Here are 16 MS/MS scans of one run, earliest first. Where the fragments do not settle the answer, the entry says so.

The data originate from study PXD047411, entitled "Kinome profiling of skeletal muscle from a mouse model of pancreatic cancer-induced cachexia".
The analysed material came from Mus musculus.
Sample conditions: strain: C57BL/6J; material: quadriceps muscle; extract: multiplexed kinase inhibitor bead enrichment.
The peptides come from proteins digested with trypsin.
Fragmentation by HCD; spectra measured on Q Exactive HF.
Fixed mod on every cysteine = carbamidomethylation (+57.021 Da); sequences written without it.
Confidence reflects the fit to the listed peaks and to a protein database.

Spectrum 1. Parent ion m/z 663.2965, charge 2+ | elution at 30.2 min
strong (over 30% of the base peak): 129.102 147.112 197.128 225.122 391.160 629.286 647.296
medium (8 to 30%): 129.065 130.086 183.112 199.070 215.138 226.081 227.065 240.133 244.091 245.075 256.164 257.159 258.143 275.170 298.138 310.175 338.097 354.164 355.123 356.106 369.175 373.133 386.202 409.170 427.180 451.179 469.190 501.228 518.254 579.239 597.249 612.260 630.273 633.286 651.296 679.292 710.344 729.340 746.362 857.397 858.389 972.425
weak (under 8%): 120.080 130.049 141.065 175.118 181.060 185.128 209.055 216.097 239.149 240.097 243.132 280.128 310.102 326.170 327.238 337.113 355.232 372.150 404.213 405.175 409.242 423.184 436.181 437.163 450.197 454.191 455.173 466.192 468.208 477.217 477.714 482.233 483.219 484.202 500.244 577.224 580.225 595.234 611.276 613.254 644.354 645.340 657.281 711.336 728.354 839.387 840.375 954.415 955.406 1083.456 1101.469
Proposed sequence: ELEGEVENEQK and a sodium ion in place of a proton (+21.982 Da), position not fixed by the fragments (prob. 0.90)
Peak labels: 129.102 y1-H2O+, 130.086 y1-NH3+, 147.112 y1+, 215.138 a2+, 225.122 b2-H2O+, 243.132 b2+, 257.159 y2-H2O+, 258.143 y2-NH3+, 275.170 y2+, 338.097 int. EGE(na), 354.164 b3-H2O+, 355.123 int. ENE-H2O, 372.150 int. NEQ, 373.133 int. ENE, 386.202 y3-H2O+, 404.213 y3+, 437.163 int. EGE(na)V, 451.179 int. LEGE(na), 469.190 y8-NH3++, 477.714 y8++, 500.244 y4-H2O+, 501.228 y4-NH3+, 518.254 y4+, 580.225 b5+, 629.286 y5-H2O+, 630.273 y5-NH3+, 647.296 y5+, 651.296 a6+, 679.292 b6+, 728.354 y6-H2O+, 729.340 y6-NH3+, 746.362 y6+, 954.415 y8+, 1083.456 y9+

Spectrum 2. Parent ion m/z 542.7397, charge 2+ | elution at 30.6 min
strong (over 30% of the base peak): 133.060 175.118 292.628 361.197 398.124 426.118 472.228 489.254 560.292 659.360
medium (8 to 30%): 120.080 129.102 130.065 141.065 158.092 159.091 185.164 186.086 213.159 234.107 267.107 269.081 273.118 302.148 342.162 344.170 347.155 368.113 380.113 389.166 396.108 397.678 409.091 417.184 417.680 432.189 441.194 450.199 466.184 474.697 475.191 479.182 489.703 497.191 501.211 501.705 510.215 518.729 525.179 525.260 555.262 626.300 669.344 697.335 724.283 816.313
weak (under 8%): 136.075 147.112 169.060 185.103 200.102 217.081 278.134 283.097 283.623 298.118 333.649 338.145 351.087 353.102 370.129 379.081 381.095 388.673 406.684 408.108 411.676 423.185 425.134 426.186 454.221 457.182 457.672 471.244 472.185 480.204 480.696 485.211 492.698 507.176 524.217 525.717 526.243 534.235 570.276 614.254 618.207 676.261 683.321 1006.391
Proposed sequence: ANSEVAQWR + an aluminium ion in place of three protons (+23.958 Da) (site open) (prob. 0.90)
Peak labels: 158.092 a2+, 159.091 W immonium, 169.060 b2-NH3+, 175.118 y1+, 186.086 b2+, 200.102 int. AQ, 273.118 b3+, 344.170 y2-NH3+, 361.197 y2+, 397.678 y6-H2O++, 398.124 a4+, 406.684 y6++, 408.108 b4-H2O+, 409.091 b4-NH3+, 426.118 b4+, 441.194 y7-H2O++, 450.199 y7++, 471.244 y3-H2O+, 472.228 y3-NH3+, 489.254 y3+, 507.176 b5-H2O+, 560.292 y4+, 659.360 y5+, 724.283 b7+

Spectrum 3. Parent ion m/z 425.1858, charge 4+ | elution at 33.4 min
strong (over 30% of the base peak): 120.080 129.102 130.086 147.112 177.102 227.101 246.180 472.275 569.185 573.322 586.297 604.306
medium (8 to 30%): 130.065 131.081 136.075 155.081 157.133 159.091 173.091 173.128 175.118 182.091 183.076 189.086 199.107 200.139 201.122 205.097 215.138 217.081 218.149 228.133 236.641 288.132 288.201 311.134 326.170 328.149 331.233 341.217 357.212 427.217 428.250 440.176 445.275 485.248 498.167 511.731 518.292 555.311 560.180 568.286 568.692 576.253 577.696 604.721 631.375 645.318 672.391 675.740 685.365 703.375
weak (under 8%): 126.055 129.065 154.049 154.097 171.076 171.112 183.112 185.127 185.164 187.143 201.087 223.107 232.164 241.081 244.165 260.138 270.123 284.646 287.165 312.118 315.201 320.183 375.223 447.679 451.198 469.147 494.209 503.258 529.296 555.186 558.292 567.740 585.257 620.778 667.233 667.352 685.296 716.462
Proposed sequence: QAEEAEEQSNVNLAK with a calcium ion in place of two protons (+37.947 Da); the site is not settled (prob. 0.90)
Peak labels: 129.102 y1-H2O+, 130.086 y1-NH3+, 147.112 y1+, 182.091 b2-H2O+, 183.076 b2-NH3+, 200.139 y2-H2O+, 201.122 y2-NH3+, 218.149 y2+, 311.134 b3-H2O+, 312.118 b3-NH3+, 331.233 y3+, 428.250 y4-NH3+, 440.176 b4-H2O+, 445.275 y4+, 576.253 y10-H2O++, 585.257 y10++, 620.778 y11++, 685.296 y12++

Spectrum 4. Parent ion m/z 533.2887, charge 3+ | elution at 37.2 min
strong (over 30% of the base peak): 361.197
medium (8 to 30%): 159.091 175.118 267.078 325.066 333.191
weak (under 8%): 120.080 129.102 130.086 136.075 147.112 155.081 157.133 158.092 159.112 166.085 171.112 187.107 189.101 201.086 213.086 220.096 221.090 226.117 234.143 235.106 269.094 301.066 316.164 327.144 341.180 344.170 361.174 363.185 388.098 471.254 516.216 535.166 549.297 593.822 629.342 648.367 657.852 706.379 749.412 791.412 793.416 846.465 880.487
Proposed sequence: SVPGAPDKPTVSSVTR (prob. 0.90)
Theoretical neutral mass: 1596.8471 Da; Explained intensity: 16%; Bond coverage: 9 of 15; From protein: Titin (Ttn, A2ASS6)
Peak labels: 158.092 y1-NH3+, 159.112 a2+, 175.118 y1+, 187.107 b2+, 341.180 b4+, 471.254 y14+++, 549.297 y5+, 593.822 y11++, 629.342 y12++, 648.367 y6+, 657.852 y13++, 706.379 y14++, 749.412 y7+, 846.465 y8+

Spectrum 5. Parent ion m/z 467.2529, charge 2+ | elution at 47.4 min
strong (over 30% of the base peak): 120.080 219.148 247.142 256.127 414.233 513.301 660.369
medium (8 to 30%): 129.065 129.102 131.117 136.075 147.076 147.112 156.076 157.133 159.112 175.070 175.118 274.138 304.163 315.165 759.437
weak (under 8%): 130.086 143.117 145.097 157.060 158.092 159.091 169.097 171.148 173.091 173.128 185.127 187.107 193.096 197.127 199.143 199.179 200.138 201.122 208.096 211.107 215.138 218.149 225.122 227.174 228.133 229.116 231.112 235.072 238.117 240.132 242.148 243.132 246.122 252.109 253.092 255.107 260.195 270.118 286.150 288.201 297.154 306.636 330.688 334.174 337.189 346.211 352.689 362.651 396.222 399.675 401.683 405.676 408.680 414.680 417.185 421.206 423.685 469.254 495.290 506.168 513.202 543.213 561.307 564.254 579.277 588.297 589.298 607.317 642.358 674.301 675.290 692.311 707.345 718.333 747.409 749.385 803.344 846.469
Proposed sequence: SSVFVVD(-h2o)AK (prob. 0.90)
Theoretical neutral mass: 932.4967 Da; Explained intensity: 71%; Bond coverage: 8 of 8
Peak labels: 120.080 F immonium, 129.102 y1-H2O+, 130.086 y1-NH3+, 147.076 a2+, 147.112 y1+, 157.060 b2-H2O+, 159.112 int. SV-CO, 169.097 int. SV-H2O, 171.148 int. VV-CO, 175.070 b2+, 187.107 int. SV, 199.143 int. VV, 200.138 y2-H2O+, 201.122 y2-NH3+, 218.149 y2+, 219.148 int. VF-CO, 247.142 int. VF, 256.127 b3-H2O+, 274.138 b3+, 297.154 y3-H2O+, 315.165 y3+, 330.688 y6++, 334.174 int. SVF, 346.211 int. VFV, 396.222 y4-H2O+, 414.233 y4+, 421.206 b4+, 495.290 y5-H2O+, 513.301 y5+, 642.358 y6-H2O+, 660.369 y6+, 759.437 y7+, 846.469 y8+

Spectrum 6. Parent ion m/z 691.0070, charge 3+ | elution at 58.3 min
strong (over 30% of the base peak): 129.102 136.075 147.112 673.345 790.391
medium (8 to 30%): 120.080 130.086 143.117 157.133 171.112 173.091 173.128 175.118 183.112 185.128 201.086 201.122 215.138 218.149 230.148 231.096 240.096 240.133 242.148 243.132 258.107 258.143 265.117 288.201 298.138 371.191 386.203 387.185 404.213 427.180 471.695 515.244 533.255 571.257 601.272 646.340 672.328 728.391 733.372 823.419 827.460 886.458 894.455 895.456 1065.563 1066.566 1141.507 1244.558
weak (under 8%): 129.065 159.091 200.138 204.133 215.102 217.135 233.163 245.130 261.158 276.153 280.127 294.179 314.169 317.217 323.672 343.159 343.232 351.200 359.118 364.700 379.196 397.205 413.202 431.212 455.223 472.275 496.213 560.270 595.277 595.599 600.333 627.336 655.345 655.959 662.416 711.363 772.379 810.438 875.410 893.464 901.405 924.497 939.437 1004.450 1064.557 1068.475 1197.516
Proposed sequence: TKLEQQVDD(-h2o)LEGSLEQEK (prob. 0.40); else TKLEQQVD(-h2o)DLEGSLEQEK (prob. 0.40); else TKLEQQVDDLE(-h2o)GSLEQEK (prob. 0.10)
Too few site-determining ions to place the modification firmly.
Peak labels (best match): 129.102 y1-H2O+, 130.086 y1-NH3+, 147.112 y1+, 230.148 b2+, 258.143 y2-H2O+, 276.153 y2+, 323.672 y5++, 343.159 int. QVD, 343.232 b3+, 364.700 b6++, 371.191 int. LEQ, 386.203 y3-H2O+, 387.185 y3-NH3+, 404.213 y3+, 472.275 b4+, 515.244 y4-H2O+, 533.255 y4+, 600.333 b5+, 646.340 y5+, 711.363 b6-NH3+, 728.391 b6+, 733.372 y6+, 772.379 y7-H2O+, 790.391 y7+, 810.438 b7-NH3+, 827.460 b7+, 1244.558 y11+

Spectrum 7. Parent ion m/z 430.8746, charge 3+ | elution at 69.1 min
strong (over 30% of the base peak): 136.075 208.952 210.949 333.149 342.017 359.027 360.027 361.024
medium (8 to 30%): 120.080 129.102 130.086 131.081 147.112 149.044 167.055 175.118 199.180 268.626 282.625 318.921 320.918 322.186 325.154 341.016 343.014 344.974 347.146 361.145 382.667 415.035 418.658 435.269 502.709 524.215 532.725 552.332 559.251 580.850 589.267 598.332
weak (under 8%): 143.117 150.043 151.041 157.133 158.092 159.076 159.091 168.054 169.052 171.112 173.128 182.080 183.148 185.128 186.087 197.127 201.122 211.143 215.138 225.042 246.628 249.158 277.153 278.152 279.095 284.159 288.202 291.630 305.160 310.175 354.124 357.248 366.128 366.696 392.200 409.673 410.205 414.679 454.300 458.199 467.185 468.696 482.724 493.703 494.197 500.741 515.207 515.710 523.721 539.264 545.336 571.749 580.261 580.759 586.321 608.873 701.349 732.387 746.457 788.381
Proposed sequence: LIQGNEYLFR and a calcium ion in place of two protons (+37.947 Da), position not fixed by the fragments (prob. 0.75)
Peak labels: 120.080 F immonium, 136.075 Y immonium, 158.092 y1-NH3+, 175.118 y1+, 199.180 a2+, 305.160 y2-NH3+, 322.186 y2+, 435.269 y3+, 468.696 y7++, 523.721 y8-H2O++, 524.215 y8-NH3++, 532.725 y8++, 580.261 y9-H2O++, 580.759 y9-NH3++, 589.267 y9++, 598.332 y4+

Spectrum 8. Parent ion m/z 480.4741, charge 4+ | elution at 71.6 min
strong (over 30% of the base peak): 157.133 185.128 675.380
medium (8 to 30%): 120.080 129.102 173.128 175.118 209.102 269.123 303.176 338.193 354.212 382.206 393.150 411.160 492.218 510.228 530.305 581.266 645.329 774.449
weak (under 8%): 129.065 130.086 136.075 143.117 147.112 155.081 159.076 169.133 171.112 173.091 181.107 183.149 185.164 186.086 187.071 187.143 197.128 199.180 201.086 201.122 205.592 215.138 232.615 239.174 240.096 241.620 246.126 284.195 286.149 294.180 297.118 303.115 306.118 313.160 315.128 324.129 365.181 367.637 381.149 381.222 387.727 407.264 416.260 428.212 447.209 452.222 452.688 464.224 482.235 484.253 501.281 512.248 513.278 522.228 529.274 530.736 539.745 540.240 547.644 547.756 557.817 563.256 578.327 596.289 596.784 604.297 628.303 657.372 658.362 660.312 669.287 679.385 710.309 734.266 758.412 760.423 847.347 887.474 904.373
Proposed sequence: HADSVAELGEQIDNLQR and an aluminium ion in place of three protons (+23.958 Da), position not fixed by the fragments (prob. 0.90)
Peak labels: 175.118 y1+, 181.107 a2+, 209.102 b2+, 286.149 y2-NH3+, 297.118 int. GEQ-H2O, 303.176 y2+, 306.118 b3-H2O+, 315.128 int. GEQ, 324.129 b3+, 367.637 b7++, 393.150 b4-H2O+, 411.160 b4+, 416.260 y3+, 428.212 int. LGEQ, 452.688 b9++, 482.235 a5+, 492.218 b5-H2O+, 510.228 b5+, 513.278 y4-NH3+, 530.305 y4+, 563.256 b6-H2O+, 581.266 b6+, 628.303 y5-NH3+, 645.329 y5+, 734.266 b7+, 758.412 y6+, 847.347 b8+, 904.373 b9+

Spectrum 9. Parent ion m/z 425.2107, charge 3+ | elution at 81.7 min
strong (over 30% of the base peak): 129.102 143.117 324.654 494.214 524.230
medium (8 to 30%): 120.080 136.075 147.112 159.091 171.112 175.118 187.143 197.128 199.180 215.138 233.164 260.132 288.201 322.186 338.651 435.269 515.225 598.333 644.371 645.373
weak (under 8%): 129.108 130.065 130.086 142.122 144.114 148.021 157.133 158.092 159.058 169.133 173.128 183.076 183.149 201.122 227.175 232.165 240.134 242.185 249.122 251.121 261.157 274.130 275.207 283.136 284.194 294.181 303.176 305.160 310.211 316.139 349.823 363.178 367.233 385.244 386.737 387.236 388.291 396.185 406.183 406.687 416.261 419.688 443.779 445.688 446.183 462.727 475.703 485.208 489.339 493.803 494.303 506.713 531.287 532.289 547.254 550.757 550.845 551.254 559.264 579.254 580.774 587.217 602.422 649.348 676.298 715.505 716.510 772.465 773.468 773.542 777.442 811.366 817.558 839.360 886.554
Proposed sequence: LIPGQEYIFR plus a calcium ion in place of two protons (+37.947 Da), site not determined (prob. 0.90)
From protein: Titin (Ttn, A2ASS6)
Peak labels: 120.080 F immonium, 136.075 Y immonium, 158.092 y1-NH3+, 175.118 y1+, 199.180 a2+, 227.175 b2+, 305.160 y2-NH3+, 322.186 y2+, 349.823 y8+++, 435.269 y3+, 475.703 y7++, 515.225 y8-H2O++, 524.230 y8++, 580.774 y9++, 598.333 y4+, 676.298 b6+, 811.366 a7+, 839.360 b7+

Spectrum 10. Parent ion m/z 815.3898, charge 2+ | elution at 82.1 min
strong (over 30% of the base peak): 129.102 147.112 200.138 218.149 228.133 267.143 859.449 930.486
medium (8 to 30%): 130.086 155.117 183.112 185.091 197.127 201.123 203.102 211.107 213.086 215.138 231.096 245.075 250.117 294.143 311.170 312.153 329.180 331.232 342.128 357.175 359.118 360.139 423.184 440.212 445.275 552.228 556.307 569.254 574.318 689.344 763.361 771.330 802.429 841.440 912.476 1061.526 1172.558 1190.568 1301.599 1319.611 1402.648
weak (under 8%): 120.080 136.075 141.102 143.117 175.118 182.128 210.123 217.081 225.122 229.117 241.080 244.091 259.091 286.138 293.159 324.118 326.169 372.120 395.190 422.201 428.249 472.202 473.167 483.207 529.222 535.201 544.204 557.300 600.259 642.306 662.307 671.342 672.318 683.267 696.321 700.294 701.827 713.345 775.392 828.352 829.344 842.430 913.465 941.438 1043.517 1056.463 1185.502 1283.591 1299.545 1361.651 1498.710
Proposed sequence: NLT(-h2o)EEMAGLDENIAK (prob. 0.75); else NLTE(-h2o)EMAGLDENIAK (prob. 0.10)
Too few site-determining ions to place the modification firmly.
Peak labels (best match): 129.102 y1-H2O+, 130.086 y1-NH3+, 147.112 y1+, 185.091 int. T(-h2o)E-CO, 197.127 int. LT(-h2o), 200.138 a2+, 201.123 y2-NH3+, 210.123 b2-H2O+, 211.107 b2-NH3+, 213.086 int. T(-h2o)E, 217.081 int. DE-CO, 218.149 y2+, 228.133 b2+, 229.117 int. LD, 231.096 int. EE-CO, 241.080 int. EE-H2O, 244.091 int. EN, 245.075 int. DE, 259.091 int. EE, 286.138 int. GLD, 293.159 b3-H2O+, 294.143 b3-NH3+, 311.170 b3+, 324.118 int. T(-h2o)EE-H2O, 326.169 int. LT(-h2o)E, 331.232 y3+, 342.128 int. T(-h2o)EE, 357.175 int. ENI, 359.118 int. DEN, 422.201 b4-H2O+, 423.184 b4-NH3+, 428.249 y4-NH3+, 440.212 b4+, 445.275 y4+, 472.202 int. LDEN, 473.167 int. T(-h2o)EEM, 552.228 b5-NH3+, 556.307 y5-H2O+, 569.254 b5+, 574.318 y5+, 672.318 y6-NH3+, 683.267 b6-NH3+, 689.344 y6+, 700.294 b6+, 701.827 y13++, 771.330 b7+, 802.429 y7+, 828.352 b8+, 841.440 y8-H2O+, 842.430 y8-NH3+, 859.449 y8+, 912.476 y9-H2O+, 913.465 y9-NH3+, 930.486 y9+, 941.438 b9+, 1043.517 y10-H2O+, 1056.463 b10+, 1061.526 y10+, 1172.558 y11-H2O+, 1185.502 b11+, 1190.568 y11+, 1299.545 b12+, 1301.599 y12-H2O+, 1319.611 y12+, 1402.648 y13+, 1498.710 y14-NH3+

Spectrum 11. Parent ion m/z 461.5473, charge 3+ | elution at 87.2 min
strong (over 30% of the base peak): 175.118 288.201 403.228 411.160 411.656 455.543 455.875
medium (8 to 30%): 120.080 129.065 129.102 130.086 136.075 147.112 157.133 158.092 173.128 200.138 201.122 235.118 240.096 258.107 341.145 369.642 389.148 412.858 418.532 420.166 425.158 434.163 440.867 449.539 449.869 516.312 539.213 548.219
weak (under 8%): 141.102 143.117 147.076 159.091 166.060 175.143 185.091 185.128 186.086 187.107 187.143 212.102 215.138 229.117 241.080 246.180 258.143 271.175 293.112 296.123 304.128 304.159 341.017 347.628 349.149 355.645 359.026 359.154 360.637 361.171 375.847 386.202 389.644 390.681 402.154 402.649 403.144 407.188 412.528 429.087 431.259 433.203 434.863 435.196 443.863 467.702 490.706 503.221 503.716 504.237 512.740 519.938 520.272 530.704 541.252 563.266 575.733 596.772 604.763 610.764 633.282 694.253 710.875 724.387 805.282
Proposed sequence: EQTMLPELDLR and a calcium ion in place of two protons (+37.947 Da), position not fixed by the fragments (prob. 0.90)
From protein: Titin (Ttn, A2ASS6)
Peak labels: 158.092 y1-NH3+, 175.118 y1+, 240.096 b2-H2O+, 241.080 b2-NH3+, 258.107 b2+, 271.175 y2-NH3+, 288.201 y2+, 341.145 b3-H2O+, 359.154 b3+, 375.847 y9+++, 386.202 y3-NH3+, 390.681 y6++, 403.228 y3+, 418.532 y10+++, 455.543 parent-H2O+++, 455.875 parent-NH3+++, 512.740 y8++, 516.312 y4+, 563.266 y9++

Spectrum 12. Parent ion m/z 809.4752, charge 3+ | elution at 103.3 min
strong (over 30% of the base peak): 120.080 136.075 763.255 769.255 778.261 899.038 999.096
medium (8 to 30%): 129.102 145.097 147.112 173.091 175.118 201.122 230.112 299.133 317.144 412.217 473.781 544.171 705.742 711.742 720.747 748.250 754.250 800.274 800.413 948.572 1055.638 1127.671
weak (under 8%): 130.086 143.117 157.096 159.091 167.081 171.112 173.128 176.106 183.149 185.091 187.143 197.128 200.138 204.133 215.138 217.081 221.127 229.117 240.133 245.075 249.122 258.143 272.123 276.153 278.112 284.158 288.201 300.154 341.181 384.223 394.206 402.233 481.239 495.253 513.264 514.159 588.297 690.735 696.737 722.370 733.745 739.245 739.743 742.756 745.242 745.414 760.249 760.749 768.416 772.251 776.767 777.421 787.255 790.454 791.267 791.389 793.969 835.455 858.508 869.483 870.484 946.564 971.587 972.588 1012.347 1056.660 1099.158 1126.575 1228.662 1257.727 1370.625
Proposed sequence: TAGSITVPITVIVLDRPGPPGPIR (prob. 0.90)
Theoretical neutral mass: 2425.4057 Da; Explained intensity: 30%; Bond coverage: 11 of 23; From protein: Titin (Ttn, A2ASS6)
Peak labels: 145.097 a2+, 173.091 b2+, 175.118 y1+, 230.112 b3+, 240.133 int. GSI-H2O, 258.143 int. GSI, 288.201 y2+, 299.133 b4-H2O+, 317.144 b4+, 412.217 b5-H2O+, 473.781 y9++, 513.264 b6-H2O+, 790.454 y8+, 793.969 y15++, 858.508 b17-H2O++, 899.038 y17++, 948.572 y18++, 999.096 y19++, 1055.638 y20++, 1099.158 y21++, 1127.671 y22++

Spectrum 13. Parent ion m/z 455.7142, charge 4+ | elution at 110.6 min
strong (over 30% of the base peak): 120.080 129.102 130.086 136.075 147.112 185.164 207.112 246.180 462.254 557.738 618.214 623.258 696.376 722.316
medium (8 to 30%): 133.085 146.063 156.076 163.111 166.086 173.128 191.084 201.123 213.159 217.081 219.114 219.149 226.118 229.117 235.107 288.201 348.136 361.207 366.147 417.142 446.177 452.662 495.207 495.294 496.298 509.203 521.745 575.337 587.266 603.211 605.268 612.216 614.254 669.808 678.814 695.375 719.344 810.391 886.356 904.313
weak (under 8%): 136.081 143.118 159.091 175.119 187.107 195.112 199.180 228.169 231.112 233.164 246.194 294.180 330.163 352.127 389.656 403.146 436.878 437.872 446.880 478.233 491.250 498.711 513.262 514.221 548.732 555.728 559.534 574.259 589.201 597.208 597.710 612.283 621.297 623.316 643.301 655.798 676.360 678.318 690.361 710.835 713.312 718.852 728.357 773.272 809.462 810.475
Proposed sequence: MSFVNSEAILDITDVK, carrying a calcium ion in place of two protons (+37.947 Da) at an undetermined site (prob. 0.90)
From protein: Titin (Ttn, A2ASS6)
Peak labels: 120.080 F immonium, 129.102 y1-H2O+, 130.086 y1-NH3+, 147.112 y1+, 191.084 a2+, 228.169 y2-H2O+, 246.180 y2+, 330.163 int. DIT, 348.136 b3-H2O+, 361.207 y3+, 366.147 b3+, 462.254 y4+, 575.337 y5+, 621.297 y11++, 669.808 y12-NH3++, 678.318 y12++, 690.361 y6+, 718.852 y13-H2O++, 719.344 y13-NH3++, 904.313 b8+

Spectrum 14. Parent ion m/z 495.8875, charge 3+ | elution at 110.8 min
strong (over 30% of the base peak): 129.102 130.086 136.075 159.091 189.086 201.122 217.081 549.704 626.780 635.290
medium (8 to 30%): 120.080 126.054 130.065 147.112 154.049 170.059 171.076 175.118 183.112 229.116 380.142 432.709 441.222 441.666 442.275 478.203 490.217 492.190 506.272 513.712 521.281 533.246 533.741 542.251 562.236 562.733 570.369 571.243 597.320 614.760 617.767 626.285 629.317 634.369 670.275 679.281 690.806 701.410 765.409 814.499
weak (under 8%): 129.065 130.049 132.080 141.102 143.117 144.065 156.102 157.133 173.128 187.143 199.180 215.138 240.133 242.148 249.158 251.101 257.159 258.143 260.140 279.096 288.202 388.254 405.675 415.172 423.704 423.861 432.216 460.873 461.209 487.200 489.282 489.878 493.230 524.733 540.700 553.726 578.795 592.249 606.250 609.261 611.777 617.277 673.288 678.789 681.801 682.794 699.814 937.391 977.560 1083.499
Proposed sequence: SEWSDLLNDLQK + a calcium ion in place of two protons (+37.947 Da) (site open) (prob. 0.90)
From protein: ATP-dependent 6-phosphofructokinase, muscle type (Pfkm, P47857)
Peak labels: 129.102 y1-H2O+, 130.086 y1-NH3+, 147.112 y1+, 159.091 W immonium, 189.086 a2+, 217.081 b2+, 257.159 y2-H2O+, 258.143 y2-NH3+, 388.254 y3+, 423.861 y10+++, 432.216 y7-H2O++, 432.709 y7-NH3++, 441.222 y7++, 490.217 parent-NH3+++, 533.246 y9-H2O++, 533.741 y9-NH3++, 542.251 y9++, 626.285 y10-H2O++, 626.780 y10-NH3++, 635.290 y10++, 690.806 y11-H2O++, 699.814 y11++, 1083.499 y9+

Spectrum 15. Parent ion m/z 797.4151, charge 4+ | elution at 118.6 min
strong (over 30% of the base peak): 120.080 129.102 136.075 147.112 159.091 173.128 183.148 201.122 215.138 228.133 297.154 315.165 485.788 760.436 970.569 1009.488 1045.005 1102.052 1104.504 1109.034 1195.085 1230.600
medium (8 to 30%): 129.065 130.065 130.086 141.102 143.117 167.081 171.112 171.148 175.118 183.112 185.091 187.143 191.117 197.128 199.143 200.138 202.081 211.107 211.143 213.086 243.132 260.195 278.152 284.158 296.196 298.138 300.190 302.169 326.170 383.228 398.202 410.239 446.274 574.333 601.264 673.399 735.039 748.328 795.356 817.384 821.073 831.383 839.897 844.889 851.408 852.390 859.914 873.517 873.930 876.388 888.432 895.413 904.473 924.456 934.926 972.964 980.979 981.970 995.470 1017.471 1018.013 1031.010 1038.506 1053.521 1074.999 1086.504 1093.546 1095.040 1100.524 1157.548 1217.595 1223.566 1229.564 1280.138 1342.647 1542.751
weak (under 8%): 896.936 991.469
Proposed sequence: LNSLTVVAGEPAELQASIEGAQPISVQWLK, carrying a potassium ion in place of a proton (+37.956 Da) at an undetermined site (prob. 0.90)
From protein: Titin (Ttn, A2ASS6)
Peak labels: 129.065 int. AG, 129.102 y1-H2O+, 130.086 y1-NH3+, 143.117 int. VA-CO, 147.112 y1+, 159.091 W immonium, 171.112 int. VA, 171.148 int. VV-CO, 173.128 int. SL-CO, 183.112 int. SL-H2O, 183.148 int. PI-CO, 187.143 int. LT-CO, 197.128 int. LT-H2O, 199.143 int. VV, 200.138 a2+, 201.122 int. SL, 202.081 int. NS, 211.107 b2-NH3+, 211.143 int. PI, 215.138 int. LT, 228.133 b2+, 243.132 int. EL, 260.195 y2+, 284.158 int. SLT-H2O, 297.154 b3-H2O+, 298.138 b3-NH3+, 300.190 int. TVV, 302.169 int. SLT, 315.165 b3+, 410.239 b4-H2O+, 446.274 y3+, 485.788 y8++, 574.333 y4+, 673.399 y5+, 760.436 y6+, 873.517 y7+, 888.432 y16-NH3++, 970.569 y8+, 1009.488 y18-NH3++, 1018.013 y18++, 1045.005 y19-NH3++, 1053.521 y19++, 1093.546 y20-NH3++, 1102.052 y20++, 1195.085 y22++, 1230.600 y23++, 1280.138 y24++

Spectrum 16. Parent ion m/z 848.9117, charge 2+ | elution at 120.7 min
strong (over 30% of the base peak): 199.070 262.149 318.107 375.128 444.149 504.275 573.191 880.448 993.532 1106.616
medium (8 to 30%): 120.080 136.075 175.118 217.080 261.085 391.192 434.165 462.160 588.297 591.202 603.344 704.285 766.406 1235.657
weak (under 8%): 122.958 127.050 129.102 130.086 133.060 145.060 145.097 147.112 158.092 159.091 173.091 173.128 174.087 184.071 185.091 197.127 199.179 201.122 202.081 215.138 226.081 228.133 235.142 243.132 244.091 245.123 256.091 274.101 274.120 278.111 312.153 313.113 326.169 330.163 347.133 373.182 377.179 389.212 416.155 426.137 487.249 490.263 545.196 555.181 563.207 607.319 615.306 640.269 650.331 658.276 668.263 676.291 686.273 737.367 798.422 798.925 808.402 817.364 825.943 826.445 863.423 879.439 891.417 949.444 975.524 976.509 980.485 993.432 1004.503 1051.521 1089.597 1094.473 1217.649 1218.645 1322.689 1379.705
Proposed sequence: YD(-h2o)GGSEIINYVLESR (prob. 0.85)
Theoretical neutral mass: 1695.8104 Da; Explained intensity: 86%; Bond coverage: 13 of 14; From protein: Titin (Ttn, A2ASS6)
Peak labels: 127.050 int. GS-H2O, 136.075 Y immonium, 145.060 int. GS, 158.092 y1-NH3+, 175.118 y1+, 184.071 int. GGS-H2O, 199.070 int. SE-H2O, 202.081 int. GGS, 215.138 int. EI-CO, 217.080 int. SE, 228.133 int. IN, 243.132 int. EI, 245.123 y2-NH3+, 256.091 int. GSE-H2O, 261.085 b2+, 262.149 y2+, 274.101 int. GSE, 278.111 int. NY, 312.153 int. SEI-H2O, 318.107 b3+, 330.163 int. SEI, 347.133 a4+, 373.182 y3-H2O+, 375.128 b4+, 377.179 int. NYV, 391.192 y3+, 434.165 a5+, 444.149 b5-H2O+, 462.160 b5+, 487.249 y4-NH3+, 490.263 int. INYV, 504.275 y4+, 563.207 a6+, 573.191 b6-H2O+, 591.202 b6+, 603.344 y5+, 676.291 a7+, 686.273 b7-H2O+, 704.285 b7+, 766.406 y6+, 817.364 b8+, 863.423 y7-NH3+, 880.448 y7+, 975.524 y8-H2O+, 976.509 y8-NH3+, 993.532 y8+, 1089.597 y9-NH3+, 1094.473 b10+, 1106.616 y9+, 1217.649 y10-H2O+, 1218.645 y10-H2O+ isotope, 1235.657 y10+, 1322.689 y11+, 1379.705 y12+